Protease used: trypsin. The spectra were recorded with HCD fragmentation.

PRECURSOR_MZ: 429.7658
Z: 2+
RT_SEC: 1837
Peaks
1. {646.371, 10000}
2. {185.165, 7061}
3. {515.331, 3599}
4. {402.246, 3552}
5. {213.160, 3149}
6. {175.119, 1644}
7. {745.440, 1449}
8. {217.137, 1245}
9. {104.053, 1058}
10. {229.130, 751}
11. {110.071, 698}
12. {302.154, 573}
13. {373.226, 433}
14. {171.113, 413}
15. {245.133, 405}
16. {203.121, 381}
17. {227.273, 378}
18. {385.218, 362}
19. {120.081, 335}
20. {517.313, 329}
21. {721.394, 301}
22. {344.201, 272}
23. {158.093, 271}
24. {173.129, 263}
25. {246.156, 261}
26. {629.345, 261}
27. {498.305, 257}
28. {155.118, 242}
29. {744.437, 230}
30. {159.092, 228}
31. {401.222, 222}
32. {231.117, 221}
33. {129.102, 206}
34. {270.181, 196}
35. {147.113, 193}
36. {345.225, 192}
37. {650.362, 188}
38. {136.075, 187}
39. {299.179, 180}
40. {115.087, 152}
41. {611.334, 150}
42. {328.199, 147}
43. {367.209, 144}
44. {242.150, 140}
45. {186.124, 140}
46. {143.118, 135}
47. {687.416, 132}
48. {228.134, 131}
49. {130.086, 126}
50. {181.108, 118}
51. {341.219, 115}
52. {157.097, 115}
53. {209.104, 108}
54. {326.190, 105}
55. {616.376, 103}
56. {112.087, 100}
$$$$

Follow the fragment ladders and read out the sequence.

Precursor neutral mass is 857.517 Da (m/z 429.7658, charge state 2+).

Here is the y series, read from the C-terminus and starting from water plus a proton (19.018):
y1 175.119: +156.101 = R
y2 246.156: +71.037 = A
y3 345.225: +99.069 = V
y4 402.246: +57.021 = G
y5 515.331: +113.085 = L/I
y6 646.371: +131.040 = M
y7 745.440: +99.069 = V
Step from the final y ion to the whole peptide (MH+): 113.08 = L/I

Here is the b series, read from the N-terminus and starting from a proton (1.007):
b2 213.160: +212.153 = a gap (could be L/I + V, in either order)
b3 344.201: +131.041 = M

With a calculated mass of 857.516 Da, LVMLGVAR is the matched peptide. The ladders do not distinguish L from I.

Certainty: firm
Peak labels: y6 at 646.37; a2 at 185.17; y5 at 515.33; y4 at 402.25; b2 at 213.16; y1 at 175.12; y7 at 745.44; int(ML-28) at 217.14; M immonium at 104.05; y2-17 at 229.13; int(MLG) at 302.15; y7^2 at 373.23; int(LG) at 171.11; int(ML) at 245.13; int(VM-28) at 203.12; y4-17 at 385.22; b3 at 344.20; y1-17 at 158.09; y2 at 246.16; y6-17 at 629.35; y5-17 at 498.31; int(VMLG) at 401.22; int(VM) at 231.12; int(GV-28) at 129.10; int(LGV) at 270.18; y3 at 345.23; y3-17 at 328.20; int(LG-28) at 143.12; int(GVA) at 228.13; int(LGVA) at 341.22; int(GV) at 157.10; b3-18 at 326.19; R-17 immonium at 112.09